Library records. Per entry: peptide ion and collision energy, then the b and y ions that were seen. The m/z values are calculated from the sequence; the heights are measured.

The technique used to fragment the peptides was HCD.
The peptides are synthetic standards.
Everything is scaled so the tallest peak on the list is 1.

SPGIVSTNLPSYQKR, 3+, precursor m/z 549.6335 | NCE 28
175.119,0.05 y1
185.092,0.16 b2
242.114,0.22 b3
303.214,0.02 y2
341.188,0.02 y5++
355.198,0.13 b4
389.714,0.38 y6++
431.272,0.03 y3
446.256,0.06 y7++
454.266,0.07 b5
503.277,0.02 y8++
541.298,0.03 b6
553.801,0.08 y9++
594.336,0.06 y4
597.317,0.28 y10++
642.346,0.01 b7
646.852,0.58 y11++
681.368,0.13 y5
703.394,0.09 y12++
731.904,0.40 y13++
756.389,0.15 b8
778.421,1.00 y6
780.431,0.09 y14++
869.473,0.05 b9
891.505,0.05 y7
1005.548,0.04 y8
1106.595,0.02 y9
1193.627,0.03 y10

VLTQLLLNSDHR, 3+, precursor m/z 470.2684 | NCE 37
156.593,0.01 y2++
175.119,0.24 y1
213.160,0.16 b2
257.622,0.01 y4++
312.178,1.00 y2
314.207,0.01 b3
371.186,0.03 y6++
427.205,0.03 y3
427.728,0.01 y7++
442.266,0.02 b4
514.237,0.12 y4
555.350,0.01 b5
628.280,0.43 y5
741.364,0.48 y6
854.448,0.35 y7
967.532,0.28 y8
1095.591,0.02 y9

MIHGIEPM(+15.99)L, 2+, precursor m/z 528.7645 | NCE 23
132.102,0.09 y1
245.132,0.01 b2
279.137,0.07 y2
376.190,0.56 y3
382.191,0.05 b3
389.699,0.48 b7++
439.212,0.03 b4
463.217,1.00 b8++
505.233,0.04 y4
552.296,0.11 b5
681.339,0.65 b6
778.392,0.05 b7
812.397,0.02 y7
925.427,0.23 b8

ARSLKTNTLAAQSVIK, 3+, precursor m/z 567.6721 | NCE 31
147.113,0.54 y1
228.146,0.06 b2
260.197,0.33 y2
315.178,0.03 b3
329.206,0.07 b6++
358.719,0.01 y7++
359.265,0.05 y3
415.261,0.02 y8++
428.262,0.38 b4
436.751,0.16 b8++
446.297,0.13 y4
493.293,0.18 b9++
528.812,0.11 b10++
556.357,0.29 b5
564.330,0.13 b11++
574.356,0.12 y5
628.359,0.12 b12++
637.377,0.03 y12++
645.393,0.42 y6
657.404,0.08 b6
671.875,0.20 b13++
716.430,1.00 y7
721.410,0.08 b14++
771.447,0.09 b7
829.514,0.30 y8
872.495,0.03 b8
930.562,0.12 y9
985.579,0.01 b9
1044.605,0.03 y10
1056.616,0.02 b10
1127.653,0.02 b11